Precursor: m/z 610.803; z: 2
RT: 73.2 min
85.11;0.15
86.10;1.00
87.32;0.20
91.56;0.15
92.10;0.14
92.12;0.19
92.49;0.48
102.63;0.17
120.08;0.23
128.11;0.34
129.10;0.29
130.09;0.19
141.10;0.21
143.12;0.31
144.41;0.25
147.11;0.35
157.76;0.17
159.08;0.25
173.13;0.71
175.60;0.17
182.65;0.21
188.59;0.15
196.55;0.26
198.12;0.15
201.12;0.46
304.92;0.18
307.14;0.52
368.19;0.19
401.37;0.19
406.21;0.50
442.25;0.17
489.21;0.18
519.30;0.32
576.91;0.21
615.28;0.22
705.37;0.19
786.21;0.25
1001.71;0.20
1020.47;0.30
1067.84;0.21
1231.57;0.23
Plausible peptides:
* VTGEEWLVC(+57.02)K (99%)
Monoisotopic mass: 1219.5907 Da
Intensity explained: 45%
Protein match: Major vault protein (MVP, A0A671WGR6)
Protein positions: 204-213
Organism: Sparus aurata
Precursor neutral mass: 1219.591 Da
Order not shown by the fragments: V1-T2, G3-E5
Peak annotations: 86.10 [imm. L/I]; 129.10 [y1-H2O]; 130.09 [y1-NH3]; 147.11 [y1]; 159.08 [int. TG]; 173.13 [a2]; 201.12 [b2]; 307.14 [y2]; 406.21 [y3]; 519.30 [y4]; 705.37 [y5]; 1020.47 [y8]

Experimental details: Taxonomy: Sparus aurata. Enzymatic digestion was performed using trypsin. These spectra were measured on Q Exactive.